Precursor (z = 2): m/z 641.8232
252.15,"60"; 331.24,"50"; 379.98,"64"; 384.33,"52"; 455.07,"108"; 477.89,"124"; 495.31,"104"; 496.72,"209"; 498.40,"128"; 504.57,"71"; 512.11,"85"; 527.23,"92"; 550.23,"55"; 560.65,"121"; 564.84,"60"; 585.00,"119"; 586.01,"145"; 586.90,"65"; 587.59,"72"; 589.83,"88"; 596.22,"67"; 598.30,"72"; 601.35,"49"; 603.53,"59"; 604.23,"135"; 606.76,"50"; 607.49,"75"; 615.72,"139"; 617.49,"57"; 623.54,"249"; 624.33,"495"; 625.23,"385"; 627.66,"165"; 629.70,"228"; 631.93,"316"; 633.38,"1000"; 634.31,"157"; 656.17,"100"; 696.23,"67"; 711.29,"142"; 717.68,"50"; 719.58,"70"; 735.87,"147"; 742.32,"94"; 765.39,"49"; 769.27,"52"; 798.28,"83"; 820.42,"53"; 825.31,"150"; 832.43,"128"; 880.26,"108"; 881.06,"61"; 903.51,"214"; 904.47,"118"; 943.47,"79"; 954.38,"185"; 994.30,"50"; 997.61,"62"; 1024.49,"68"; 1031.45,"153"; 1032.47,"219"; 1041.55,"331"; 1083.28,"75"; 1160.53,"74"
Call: NHQALDSVEAAK
Conf.: very high
Other possibilities: none close
Molecular formula: C53H87N17O20 | Cleavages seen: 6 of 11 | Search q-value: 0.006 | Measured neutral mass: 1281.632 Da
Fragment assignments: {"b_2": 252.15, "b_3": 379.98, "y_11++": 585.00, "y_6": 604.23, "y_8": 832.43, "y_9": 903.51, "y_9 M+1": 904.47, "b_9": 994.30, "y_10": 1031.45}

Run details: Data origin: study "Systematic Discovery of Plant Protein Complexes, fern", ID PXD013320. Organism: Ceratopteris richardii. Frozen fronds powdered, extracted in Tris/NaCl/NP40 buffer, fractionated by SEC (BioSep SEC-s4000), SP3 bead digestion with trypsin, C18 desalting, Orbitrap Fusion data-dependent CID, 75 min gradient. Sample details: run type: fraction series; material: frond extract; extract: native extract, size exclusion chromatography. Cleaved with trypsin. Spectra from Orbitrap Fusion. MS2 resolution: low (0.5 m/z tolerance).